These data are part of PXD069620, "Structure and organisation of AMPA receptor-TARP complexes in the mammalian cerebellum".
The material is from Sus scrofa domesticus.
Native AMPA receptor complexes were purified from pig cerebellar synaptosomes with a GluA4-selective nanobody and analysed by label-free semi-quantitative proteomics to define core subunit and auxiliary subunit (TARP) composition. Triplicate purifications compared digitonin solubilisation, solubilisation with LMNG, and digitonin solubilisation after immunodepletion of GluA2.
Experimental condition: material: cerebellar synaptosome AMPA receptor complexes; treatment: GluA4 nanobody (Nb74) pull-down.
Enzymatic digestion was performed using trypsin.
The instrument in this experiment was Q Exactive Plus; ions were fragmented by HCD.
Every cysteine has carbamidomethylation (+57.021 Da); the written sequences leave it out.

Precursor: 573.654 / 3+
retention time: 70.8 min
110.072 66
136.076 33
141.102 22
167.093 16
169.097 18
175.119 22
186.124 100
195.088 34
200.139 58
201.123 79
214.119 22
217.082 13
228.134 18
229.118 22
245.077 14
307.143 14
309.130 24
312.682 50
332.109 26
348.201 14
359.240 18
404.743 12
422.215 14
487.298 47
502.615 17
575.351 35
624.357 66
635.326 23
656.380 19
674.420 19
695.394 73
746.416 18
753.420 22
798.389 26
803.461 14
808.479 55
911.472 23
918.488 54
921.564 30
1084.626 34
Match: NVGHNIYILAHQLAR - 0.99
Formula: C77H123N25O20
Calculated monoisotopic mass: 1717.9376 Da
Intensity explained: 73%
Backbone bonds with an ion: 10 of 14
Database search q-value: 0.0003
Residues whose order the peaks leave open: N1-V2, G3-H4, N5-I6, L13-A14
What each peak is:
110.072 66 (imm H)
136.076 33 (imm Y)
141.102 22 (none)
167.093 16 (GH-CO internal)
169.097 18 (none)
175.119 22 (y1)
186.124 100 (a2)
195.088 34 (GH internal)
200.139 58 (NI-CO internal)
201.123 79 (none)
214.119 22 (b2)
217.082 13 (none)
228.134 18 (NI internal)
229.118 22 (none)
245.077 14 (none)
307.143 14 (none)
309.130 24 (GHN internal)
312.682 50 (y5^2+)
332.109 26 (none)
348.201 14 (y6^2+)
359.240 18 (y3)
404.743 12 (y7^2+)
422.215 14 (GHNI internal)
487.298 47 (y4)
502.615 17 (y13^3+)
575.351 35 (none)
624.357 66 (y5)
635.326 23 (b6)
656.380 19 (y11^2+)
674.420 19 (none)
695.394 73 (y6)
746.416 18 (none)
753.420 22 (y13^2+)
798.389 26 (b7)
803.461 14 (none)
808.479 55 (y7)
911.472 23 (b8)
918.488 54 (none)
921.564 30 (y8)
1084.626 34 (y9)